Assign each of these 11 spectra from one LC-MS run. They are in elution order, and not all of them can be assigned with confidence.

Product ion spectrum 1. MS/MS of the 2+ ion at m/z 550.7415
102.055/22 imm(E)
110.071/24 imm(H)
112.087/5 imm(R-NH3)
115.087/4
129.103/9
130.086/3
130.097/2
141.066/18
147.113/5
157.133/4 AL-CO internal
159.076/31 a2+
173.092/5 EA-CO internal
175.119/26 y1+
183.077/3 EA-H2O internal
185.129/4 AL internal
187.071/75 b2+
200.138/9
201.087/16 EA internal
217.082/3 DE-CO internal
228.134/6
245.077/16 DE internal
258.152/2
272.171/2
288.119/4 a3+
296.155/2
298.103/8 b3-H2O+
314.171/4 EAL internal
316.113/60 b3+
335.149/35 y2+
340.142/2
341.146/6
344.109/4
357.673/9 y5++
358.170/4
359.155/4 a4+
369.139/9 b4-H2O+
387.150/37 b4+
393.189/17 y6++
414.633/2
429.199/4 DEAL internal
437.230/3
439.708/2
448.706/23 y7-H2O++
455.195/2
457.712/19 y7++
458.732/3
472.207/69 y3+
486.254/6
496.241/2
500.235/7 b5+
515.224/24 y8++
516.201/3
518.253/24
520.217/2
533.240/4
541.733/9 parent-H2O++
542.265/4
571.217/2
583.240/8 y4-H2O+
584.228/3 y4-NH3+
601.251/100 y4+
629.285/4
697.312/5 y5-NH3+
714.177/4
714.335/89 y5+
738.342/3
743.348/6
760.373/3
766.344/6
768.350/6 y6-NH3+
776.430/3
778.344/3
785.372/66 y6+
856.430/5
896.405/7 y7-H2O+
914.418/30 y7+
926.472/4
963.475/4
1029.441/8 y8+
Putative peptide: ADEALEHC(cam)R
How sure: 0.99
Not ruled out: -
Modified residues: carbamidomethylation on C8 | Formula: C43H69N15O17S | Calculated monoisotopic mass: 1099.4717 Da | Share of listed intensity explained: 83% | Precursor neutral mass: 1099.468 Da | Cleavage: one end was not made by the enzyme

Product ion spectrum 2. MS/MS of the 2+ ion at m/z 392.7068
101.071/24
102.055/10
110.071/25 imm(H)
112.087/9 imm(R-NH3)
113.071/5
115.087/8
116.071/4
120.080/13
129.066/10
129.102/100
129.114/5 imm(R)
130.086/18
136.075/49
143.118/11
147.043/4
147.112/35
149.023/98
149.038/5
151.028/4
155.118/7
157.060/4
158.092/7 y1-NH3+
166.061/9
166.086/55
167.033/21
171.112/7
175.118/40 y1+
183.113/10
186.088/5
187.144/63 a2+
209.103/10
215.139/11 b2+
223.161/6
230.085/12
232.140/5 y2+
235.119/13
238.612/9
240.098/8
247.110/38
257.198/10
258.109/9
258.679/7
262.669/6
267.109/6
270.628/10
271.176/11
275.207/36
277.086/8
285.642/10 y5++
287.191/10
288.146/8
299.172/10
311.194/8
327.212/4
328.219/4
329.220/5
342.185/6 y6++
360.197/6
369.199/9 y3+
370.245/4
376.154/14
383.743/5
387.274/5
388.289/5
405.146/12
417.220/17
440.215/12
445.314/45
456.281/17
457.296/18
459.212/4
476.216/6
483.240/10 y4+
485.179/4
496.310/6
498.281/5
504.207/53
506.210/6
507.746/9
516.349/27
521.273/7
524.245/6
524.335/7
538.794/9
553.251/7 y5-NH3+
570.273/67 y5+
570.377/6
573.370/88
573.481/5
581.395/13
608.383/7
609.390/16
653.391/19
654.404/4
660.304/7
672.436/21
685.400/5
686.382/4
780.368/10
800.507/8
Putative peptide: TLSNHGR
How sure: 0.85
Not ruled out: -
Modified residues: none | Formula: C31H53N13O11 | Calculated monoisotopic mass: 783.3987 Da | Share of listed intensity explained: 17% | Precursor neutral mass: 783.399 Da | Cleavage: one end was not made by the enzyme

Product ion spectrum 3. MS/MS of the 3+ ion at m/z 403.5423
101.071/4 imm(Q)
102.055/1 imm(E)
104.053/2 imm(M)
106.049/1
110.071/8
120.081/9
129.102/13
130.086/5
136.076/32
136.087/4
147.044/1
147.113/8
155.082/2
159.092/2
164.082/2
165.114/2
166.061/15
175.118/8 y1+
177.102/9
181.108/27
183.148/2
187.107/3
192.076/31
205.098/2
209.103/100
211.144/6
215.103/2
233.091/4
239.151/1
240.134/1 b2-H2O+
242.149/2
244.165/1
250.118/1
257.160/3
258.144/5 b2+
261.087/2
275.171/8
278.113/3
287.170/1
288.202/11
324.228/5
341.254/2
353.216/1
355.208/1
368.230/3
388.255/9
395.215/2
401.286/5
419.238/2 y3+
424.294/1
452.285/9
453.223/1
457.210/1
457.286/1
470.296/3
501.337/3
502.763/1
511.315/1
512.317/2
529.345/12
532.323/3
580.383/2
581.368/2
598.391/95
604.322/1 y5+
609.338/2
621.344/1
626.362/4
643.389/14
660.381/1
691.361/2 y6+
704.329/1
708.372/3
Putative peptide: KETTGSGQIMR at M+1
How sure: 0.65
Not ruled out: -
Precursor neutral mass: 1207.605 Da (M+1 peak)

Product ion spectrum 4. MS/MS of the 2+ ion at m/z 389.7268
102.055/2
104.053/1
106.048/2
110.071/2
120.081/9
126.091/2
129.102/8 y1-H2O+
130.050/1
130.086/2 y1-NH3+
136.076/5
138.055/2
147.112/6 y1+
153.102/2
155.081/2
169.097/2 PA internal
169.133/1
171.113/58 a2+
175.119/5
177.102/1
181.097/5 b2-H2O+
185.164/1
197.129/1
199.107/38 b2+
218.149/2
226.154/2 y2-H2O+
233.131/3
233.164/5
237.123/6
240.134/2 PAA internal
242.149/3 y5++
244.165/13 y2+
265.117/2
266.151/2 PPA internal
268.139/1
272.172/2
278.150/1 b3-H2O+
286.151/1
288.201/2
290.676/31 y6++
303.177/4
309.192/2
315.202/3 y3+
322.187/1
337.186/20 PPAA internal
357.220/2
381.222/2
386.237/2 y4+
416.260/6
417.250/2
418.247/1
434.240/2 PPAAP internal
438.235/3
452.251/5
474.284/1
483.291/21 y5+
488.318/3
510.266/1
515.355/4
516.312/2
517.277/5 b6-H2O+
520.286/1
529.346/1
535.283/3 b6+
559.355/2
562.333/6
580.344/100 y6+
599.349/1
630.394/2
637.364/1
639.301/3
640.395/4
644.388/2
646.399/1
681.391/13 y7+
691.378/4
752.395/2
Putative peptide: PTPPAAPK
How sure: 0.99
Not ruled out: -
Modified residues: none | Formula: C36H59N9O10 | Calculated monoisotopic mass: 777.4385 Da | Share of listed intensity explained: 72% | Precursor neutral mass: 777.439 Da | Cleavage: one end was not made by the enzyme

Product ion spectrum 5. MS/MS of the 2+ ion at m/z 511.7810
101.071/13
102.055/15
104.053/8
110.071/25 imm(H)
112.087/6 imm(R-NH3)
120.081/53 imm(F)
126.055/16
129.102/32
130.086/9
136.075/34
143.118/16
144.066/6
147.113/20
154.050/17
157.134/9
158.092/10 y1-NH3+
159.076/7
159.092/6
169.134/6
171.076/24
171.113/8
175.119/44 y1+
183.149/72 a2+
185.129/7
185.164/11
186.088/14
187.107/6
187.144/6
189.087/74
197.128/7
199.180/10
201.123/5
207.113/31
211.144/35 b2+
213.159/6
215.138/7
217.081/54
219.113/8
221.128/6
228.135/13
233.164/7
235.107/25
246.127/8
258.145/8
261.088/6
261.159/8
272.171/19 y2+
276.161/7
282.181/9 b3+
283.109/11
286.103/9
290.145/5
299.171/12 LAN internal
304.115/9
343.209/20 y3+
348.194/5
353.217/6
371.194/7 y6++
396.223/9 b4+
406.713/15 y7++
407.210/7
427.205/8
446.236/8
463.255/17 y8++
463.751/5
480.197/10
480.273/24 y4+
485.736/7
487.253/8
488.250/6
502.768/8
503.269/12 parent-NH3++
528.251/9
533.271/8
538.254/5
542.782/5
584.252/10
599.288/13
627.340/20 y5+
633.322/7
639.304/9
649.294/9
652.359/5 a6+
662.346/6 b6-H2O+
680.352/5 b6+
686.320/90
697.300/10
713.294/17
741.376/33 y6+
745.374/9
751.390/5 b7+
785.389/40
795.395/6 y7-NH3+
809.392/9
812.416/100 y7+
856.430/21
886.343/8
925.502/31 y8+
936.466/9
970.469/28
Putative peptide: PLANFHAPR
How sure: 0.99
Not ruled out: -
Modified residues: none | Formula: C47H71N15O11 | Calculated monoisotopic mass: 1021.5457 Da | Share of listed intensity explained: 37% | Precursor neutral mass: 1021.547 Da | Cleavage: one end was not made by the enzyme

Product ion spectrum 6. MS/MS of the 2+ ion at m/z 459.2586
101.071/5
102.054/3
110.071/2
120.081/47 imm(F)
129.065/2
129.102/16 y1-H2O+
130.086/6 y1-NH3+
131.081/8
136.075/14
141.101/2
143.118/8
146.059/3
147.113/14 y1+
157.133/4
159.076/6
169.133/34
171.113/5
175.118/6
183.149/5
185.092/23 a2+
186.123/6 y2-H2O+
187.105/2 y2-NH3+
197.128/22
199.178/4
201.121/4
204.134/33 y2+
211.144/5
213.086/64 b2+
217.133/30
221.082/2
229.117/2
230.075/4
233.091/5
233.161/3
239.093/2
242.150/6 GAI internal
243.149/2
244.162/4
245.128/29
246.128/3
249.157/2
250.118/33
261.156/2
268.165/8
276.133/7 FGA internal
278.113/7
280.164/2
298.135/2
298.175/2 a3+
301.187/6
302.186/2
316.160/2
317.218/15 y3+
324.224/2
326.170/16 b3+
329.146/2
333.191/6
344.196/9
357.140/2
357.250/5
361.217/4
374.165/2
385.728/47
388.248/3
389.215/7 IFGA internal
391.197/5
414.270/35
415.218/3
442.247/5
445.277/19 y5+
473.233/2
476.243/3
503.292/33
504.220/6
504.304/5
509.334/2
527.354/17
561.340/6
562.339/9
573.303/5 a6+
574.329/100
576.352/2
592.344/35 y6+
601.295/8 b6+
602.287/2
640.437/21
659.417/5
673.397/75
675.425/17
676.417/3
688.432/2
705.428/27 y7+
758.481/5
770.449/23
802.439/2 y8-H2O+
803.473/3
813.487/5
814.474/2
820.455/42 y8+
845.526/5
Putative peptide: PDIFGAIGK
How sure: 0.99
Not ruled out: -
Modified residues: none | Formula: C43H68N10O12 | Calculated monoisotopic mass: 916.5018 Da | Share of listed intensity explained: 34% | Precursor neutral mass: 916.503 Da | Cleavage: one end was not made by the enzyme

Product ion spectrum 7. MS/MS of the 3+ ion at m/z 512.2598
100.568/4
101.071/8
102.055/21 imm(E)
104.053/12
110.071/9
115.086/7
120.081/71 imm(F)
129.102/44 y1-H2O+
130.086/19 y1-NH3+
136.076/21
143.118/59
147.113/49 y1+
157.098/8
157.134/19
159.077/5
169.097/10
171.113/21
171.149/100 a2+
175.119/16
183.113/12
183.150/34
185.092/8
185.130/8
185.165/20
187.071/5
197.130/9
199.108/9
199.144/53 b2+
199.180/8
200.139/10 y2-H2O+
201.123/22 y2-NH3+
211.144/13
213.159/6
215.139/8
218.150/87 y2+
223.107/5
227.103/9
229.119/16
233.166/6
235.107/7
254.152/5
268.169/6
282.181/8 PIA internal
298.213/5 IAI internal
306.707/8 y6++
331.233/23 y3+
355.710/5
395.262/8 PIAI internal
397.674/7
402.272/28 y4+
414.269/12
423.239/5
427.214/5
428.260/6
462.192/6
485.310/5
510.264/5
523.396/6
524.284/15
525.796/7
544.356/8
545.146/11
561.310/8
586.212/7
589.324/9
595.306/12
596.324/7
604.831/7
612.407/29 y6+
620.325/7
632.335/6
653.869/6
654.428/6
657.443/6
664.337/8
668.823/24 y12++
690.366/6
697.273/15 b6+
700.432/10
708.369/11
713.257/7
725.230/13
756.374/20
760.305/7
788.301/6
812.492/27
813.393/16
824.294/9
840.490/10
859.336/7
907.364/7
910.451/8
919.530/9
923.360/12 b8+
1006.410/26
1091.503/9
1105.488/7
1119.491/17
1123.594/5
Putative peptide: VVFPDDPEPIAIAK with an aluminium ion in place of three protons (+23.958 Da); the site is not settled
How sure: 0.90
Not ruled out: -
Precursor neutral mass: 1533.758 Da

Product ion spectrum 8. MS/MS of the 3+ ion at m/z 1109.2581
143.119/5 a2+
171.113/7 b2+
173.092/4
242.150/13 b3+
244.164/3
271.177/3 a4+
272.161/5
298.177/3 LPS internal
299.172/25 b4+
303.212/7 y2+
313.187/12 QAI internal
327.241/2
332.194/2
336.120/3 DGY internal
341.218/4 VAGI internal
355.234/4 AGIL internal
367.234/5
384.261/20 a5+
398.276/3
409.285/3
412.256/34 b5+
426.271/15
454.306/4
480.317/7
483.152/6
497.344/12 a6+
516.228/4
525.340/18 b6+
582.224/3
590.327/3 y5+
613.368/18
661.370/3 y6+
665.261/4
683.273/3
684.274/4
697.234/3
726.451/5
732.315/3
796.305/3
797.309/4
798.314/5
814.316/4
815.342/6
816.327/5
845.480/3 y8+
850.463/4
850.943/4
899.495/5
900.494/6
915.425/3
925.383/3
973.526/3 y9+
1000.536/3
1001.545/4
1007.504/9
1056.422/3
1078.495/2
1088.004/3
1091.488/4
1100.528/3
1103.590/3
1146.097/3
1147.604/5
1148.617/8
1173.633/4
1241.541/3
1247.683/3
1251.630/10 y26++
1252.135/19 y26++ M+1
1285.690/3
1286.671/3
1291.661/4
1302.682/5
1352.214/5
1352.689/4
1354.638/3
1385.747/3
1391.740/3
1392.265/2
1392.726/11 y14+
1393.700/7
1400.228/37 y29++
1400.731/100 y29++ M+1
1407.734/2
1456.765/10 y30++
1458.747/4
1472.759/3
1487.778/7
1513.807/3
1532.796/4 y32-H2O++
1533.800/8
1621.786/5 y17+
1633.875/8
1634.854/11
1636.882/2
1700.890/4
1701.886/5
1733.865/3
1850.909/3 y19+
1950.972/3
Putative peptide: AVAGILPSLPDIAGVVTQGGDGYGAAQAIAATDRK at M+2
How sure: 0.90
Not ruled out: -
Modified residues: none | Formula: C145H239N41O48 | Calculated monoisotopic mass: 3322.7521 Da | Share of listed intensity explained: 54% | Precursor neutral mass: 3324.752 Da (M+2 peak)

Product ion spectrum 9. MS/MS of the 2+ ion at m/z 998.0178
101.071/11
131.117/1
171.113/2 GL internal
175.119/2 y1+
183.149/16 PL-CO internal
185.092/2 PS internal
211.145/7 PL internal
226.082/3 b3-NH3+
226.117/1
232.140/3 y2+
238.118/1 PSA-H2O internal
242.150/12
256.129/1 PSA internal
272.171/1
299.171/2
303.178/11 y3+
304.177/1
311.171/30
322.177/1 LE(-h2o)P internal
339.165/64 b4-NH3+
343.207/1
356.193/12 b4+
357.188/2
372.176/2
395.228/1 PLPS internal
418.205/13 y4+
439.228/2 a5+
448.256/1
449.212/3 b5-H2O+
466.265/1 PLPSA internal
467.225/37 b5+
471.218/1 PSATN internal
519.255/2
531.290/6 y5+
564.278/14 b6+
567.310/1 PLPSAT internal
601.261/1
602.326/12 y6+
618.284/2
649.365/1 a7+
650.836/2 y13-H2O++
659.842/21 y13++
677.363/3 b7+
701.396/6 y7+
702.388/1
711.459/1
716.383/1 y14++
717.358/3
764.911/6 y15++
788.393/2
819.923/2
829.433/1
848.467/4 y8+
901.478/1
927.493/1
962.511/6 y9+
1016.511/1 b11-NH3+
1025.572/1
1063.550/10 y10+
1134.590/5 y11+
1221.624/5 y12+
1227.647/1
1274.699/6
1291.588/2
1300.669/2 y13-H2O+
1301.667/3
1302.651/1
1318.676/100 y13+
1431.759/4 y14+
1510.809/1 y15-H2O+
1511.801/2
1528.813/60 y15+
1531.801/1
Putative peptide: ANGLE(-h2o)PLPSATNFVAIDAGR
How sure: 0.90
Not ruled out: -
Modified residues: dehydration on E5 | Formula: C88H139N25O28 | Calculated monoisotopic mass: 1994.0221 Da | Share of listed intensity explained: 81% | Precursor neutral mass: 1994.021 Da

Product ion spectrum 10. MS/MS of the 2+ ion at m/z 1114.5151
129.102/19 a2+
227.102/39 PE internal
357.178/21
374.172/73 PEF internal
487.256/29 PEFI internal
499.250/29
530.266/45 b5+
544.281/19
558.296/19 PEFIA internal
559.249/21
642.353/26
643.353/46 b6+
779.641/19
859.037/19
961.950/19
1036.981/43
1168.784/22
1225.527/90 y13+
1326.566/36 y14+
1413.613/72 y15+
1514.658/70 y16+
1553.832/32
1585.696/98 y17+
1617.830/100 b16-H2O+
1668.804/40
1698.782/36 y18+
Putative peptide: GVPEFIATSTPLLATDGGDSGNS with a sodium ion in place of a proton (+21.982 Da) (unlocalised)
How sure: 0.40
Not ruled out: -
Precursor neutral mass: 2227.016 Da

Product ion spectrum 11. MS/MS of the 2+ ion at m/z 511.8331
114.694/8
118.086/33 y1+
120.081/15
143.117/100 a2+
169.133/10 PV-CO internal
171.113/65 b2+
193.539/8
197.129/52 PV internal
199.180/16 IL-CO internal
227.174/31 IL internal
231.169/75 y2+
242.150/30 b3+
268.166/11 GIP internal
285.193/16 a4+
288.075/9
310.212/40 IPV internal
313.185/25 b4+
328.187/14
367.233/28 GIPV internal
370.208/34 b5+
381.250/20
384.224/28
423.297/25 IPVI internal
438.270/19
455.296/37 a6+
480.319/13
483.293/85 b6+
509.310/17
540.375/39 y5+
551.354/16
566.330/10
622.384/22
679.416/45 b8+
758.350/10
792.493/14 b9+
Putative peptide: AVAAGIPVILV
How sure: 0.99
Not ruled out: -
Modified residues: none | Formula: C49H87N11O12 | Calculated monoisotopic mass: 1021.6536 Da | Share of listed intensity explained: 80% | Precursor neutral mass: 1021.652 Da | Cleavage: one end was not made by the enzyme

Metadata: Digestion of the proteins employed trypsin. Measured on Orbitrap Exploris 480 (HCD).